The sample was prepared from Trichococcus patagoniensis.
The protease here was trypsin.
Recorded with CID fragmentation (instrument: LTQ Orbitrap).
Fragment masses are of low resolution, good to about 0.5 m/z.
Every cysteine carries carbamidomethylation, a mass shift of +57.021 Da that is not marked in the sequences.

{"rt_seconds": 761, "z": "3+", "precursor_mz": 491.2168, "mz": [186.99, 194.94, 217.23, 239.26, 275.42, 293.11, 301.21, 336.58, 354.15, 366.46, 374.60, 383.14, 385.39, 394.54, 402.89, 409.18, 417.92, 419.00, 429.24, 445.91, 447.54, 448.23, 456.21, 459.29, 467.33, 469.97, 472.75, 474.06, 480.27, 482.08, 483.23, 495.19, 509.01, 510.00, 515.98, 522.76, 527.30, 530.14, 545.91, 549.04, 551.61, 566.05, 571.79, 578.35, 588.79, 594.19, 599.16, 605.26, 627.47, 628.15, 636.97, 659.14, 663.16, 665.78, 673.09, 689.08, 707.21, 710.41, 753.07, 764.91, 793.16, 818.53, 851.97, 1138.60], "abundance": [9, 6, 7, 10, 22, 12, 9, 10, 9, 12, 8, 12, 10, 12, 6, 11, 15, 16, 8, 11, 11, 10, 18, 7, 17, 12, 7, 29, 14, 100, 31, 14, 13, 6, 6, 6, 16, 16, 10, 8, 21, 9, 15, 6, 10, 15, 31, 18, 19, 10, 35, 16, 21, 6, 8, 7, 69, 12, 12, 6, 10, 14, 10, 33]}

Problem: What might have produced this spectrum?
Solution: SEDAAYQENM(+15.99)VAK
Estimated probability: 0.99

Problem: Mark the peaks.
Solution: y6 707.21; y6²⁺ 354.15; b2 217.23; b4 402.89; b5 474.06; b6 636.97; b7²⁺ 383.14; b8²⁺ 447.54; b12²⁺ 663.16; y6-H2O 689.08; y11²⁺ or b11²⁺ 628.15

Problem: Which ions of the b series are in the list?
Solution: b2, b4, b5, b6, b7, b8 and b12.